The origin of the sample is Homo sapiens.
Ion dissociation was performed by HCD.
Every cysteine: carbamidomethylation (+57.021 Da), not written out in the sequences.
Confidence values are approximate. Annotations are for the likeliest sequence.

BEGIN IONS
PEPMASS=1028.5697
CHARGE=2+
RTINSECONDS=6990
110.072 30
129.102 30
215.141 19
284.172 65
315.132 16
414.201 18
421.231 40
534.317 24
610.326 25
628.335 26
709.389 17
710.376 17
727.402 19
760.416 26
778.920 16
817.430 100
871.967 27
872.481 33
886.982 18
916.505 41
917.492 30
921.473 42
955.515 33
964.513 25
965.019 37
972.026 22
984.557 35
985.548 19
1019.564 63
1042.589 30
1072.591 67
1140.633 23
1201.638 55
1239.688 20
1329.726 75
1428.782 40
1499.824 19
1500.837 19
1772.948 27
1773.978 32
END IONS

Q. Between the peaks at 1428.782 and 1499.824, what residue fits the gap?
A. The gap equals 71.042 and corresponds to alanine (A), which has a residue mass of 71.037.

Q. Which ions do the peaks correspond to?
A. y2 +HK = 284.172, y3 +H = 421.231, y4 +L = 534.317, y6 +PE = 760.416, y7 +G = 817.430, y8 +V = 916.505, y10 +GV = 1072.591, y11 +E = 1201.638, y12 +K = 1329.726, y13 +V = 1428.782, y14 +A = 1499.824, y16 2+ +NE = 871.967, y18 2+ +TV = 972.026, b2 +LT = 215.141, b6 = 628.335, b7 +V = 727.402, b11 = 1140.633, b12 +V = 1239.688, b17 = 1772.948, b17 2+ = 886.982, b18 2+ +H = 955.515, y1-H2O = 129.102, b6-H2O = 610.326, b7-H2O = 709.389, b7-NH3 = 710.376, precursor-H2O 2+ = 1019.564, internal-NEA = 315.132, internal-VNEA = 414.201, Imm-H = 110.072, y14 iso1 = 1500.837

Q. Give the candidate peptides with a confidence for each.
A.
  LTVNEAVKEGVVGPELHHK	almost certain

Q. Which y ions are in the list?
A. y2, y3, y4, y6, y7, y8, y10, y11, y12, y13, y14, y16 and y18.